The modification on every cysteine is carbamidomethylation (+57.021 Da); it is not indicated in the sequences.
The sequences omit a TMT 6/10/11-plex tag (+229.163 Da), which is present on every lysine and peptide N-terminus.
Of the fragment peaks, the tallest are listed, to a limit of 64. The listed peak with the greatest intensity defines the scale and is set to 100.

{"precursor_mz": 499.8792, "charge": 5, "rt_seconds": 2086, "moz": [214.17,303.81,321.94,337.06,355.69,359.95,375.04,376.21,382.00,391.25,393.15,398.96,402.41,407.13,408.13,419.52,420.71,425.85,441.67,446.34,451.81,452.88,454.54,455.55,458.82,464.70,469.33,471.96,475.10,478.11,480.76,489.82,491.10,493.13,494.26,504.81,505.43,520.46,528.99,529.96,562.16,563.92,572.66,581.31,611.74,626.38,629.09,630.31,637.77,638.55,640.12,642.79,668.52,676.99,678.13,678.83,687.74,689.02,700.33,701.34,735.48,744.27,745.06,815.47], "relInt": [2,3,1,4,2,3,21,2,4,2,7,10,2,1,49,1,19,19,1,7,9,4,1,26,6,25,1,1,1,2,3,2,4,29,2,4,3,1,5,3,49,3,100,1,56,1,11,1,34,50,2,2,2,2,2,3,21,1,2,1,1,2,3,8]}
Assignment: HSVEVQVNVMSENILT(-18.01)GAK (50%); alternatively HSVEVQVNVMSE(-18.01)NILTGAK (10%); alternatively HSVEVQVNVMS(-18.01)ENILTGAK (10%)
Peak labels under the best match:
- b6(2+), 455.55
- y7(2+), 464.70
- b7(2+), 504.81
- y8(2+), 528.99
- b8(2+), 562.16
- y9(2+), 572.66
- b9(2+), 611.74
- y10-H2O(2+), 629.09
- y10(2+), 637.77
- y11(2+), 687.74
- y5, 700.33
- y5 isotope, 701.34

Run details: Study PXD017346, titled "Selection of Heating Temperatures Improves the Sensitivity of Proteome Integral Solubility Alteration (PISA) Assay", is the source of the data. The material is from Homo sapiens. Lysates reduced (TCEP), alkylated (iodoacetamide), SP3 on-bead Lys-C/trypsin digestion, TMT labelling, pooling, high-pH reversed-phase fractionation into 24 fractions; LC-MS/MS with FAIMS on Orbitrap Fusion. Experimental condition: material: cell line lysate. Cleaved with trypsin. Data were collected with CID fragmentation on Orbitrap Fusion. Fragment tolerance: 0.5 m/z.